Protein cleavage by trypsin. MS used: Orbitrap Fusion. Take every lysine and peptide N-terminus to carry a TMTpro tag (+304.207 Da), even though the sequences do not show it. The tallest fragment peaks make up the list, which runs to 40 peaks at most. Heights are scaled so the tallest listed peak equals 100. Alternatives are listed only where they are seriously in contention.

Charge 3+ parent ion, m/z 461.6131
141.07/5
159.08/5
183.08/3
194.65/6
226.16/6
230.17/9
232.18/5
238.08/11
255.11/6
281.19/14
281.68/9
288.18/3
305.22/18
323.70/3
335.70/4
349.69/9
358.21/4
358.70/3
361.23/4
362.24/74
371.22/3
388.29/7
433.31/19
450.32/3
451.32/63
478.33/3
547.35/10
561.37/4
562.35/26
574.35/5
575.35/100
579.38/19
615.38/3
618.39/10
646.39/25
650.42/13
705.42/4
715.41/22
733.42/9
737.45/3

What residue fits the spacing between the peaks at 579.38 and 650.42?
The interval measures 71.04 and matches alanine (A), residue mass 71.04.

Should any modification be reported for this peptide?
No modifications to list.

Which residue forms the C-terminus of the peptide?
Lysine, written K.

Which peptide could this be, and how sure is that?
GVNASAQK [99%]

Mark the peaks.
* 141.07 = internal AS-H2O
* 159.08 = internal AS
* 226.16 = y1²⁺
* 281.68 = y2-NH3²⁺
* 305.22 = cleaved tag
* 362.24 = b1
* 433.31 = a2
* 451.32 = y1
* 547.35 = a3
* 561.37 = y2-H2O
* 562.35 = y2-NH3
* 575.35 = b3
* 579.38 = y2
* 618.39 = a4
* 646.39 = b4
* 650.42 = y3
* 705.42 = a5
* 715.41 = b5-H2O
* 733.42 = b5
* 737.45 = y4